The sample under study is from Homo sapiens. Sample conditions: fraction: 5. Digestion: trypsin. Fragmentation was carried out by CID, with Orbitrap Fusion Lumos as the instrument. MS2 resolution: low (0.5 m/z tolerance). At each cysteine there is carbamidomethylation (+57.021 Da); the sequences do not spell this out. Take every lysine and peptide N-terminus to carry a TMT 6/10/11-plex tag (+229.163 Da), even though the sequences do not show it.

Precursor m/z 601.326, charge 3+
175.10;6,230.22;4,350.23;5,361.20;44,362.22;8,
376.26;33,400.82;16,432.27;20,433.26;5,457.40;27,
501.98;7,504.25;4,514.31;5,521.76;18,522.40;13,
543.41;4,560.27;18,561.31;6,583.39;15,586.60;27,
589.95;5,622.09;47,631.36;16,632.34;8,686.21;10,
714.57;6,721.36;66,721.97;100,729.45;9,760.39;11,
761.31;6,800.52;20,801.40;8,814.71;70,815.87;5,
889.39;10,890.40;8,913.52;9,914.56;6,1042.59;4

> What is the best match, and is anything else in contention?
EALSVALEEAQAWR (0.99)

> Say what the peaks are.
175.10 (y1), 361.20 (y2), 362.22 (y2 13C), 400.82 (b6²⁺), 432.27 (y3), 433.26 (y3 13C), 457.40 (b7²⁺), 501.98 (y8²⁺), 521.76 (b8²⁺), 543.41 (b3), 560.27 (y4), 561.31 (y4 13C), 586.60 (b9²⁺ or y10²⁺), 622.09 (b10²⁺), 631.36 (y5), 632.34 (y5 13C), 686.21 (b11²⁺), 721.36 (b12²⁺), 729.45 (b5), 760.39 (y6), 761.31 (y6 13C), 800.52 (b6), 801.40 (b6 13C), 814.71 (b13²⁺), 889.39 (y7), 913.52 (b7), 914.56 (b7 13C), 1042.59 (b8)